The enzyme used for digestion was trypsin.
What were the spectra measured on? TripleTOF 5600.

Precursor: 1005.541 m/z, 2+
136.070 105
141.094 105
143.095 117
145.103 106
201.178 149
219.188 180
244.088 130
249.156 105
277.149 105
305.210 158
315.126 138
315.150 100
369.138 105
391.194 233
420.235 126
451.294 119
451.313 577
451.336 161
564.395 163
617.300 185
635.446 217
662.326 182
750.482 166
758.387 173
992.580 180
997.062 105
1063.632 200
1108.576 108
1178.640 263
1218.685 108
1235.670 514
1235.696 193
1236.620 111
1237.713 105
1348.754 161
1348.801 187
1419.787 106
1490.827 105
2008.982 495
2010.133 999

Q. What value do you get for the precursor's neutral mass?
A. Applying (m/z − 1.00728) × 2 yields 2009.067 Da.

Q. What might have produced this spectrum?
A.
  YLNEAALGDANQDAIK(itraq8) (confident, 99%)

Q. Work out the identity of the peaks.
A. {"y1": 451.31, "y9": 1235.67, "y8": 1178.64, "b3": 391.19, "y3": 635.45, "y7": 1063.63, "b6": 662.33, "y6": 992.58, "b7-NH3": 758.39, "y4": 750.48, "y2": 564.40, "y10": 1348.75, "y11": 1419.79, "a2": 249.16, "y12": 1490.83}

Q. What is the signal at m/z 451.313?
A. You are looking at y1 at m/z 451.313, which corresponds to the last residue (K), charge 1+.

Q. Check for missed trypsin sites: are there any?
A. Zero missed sites.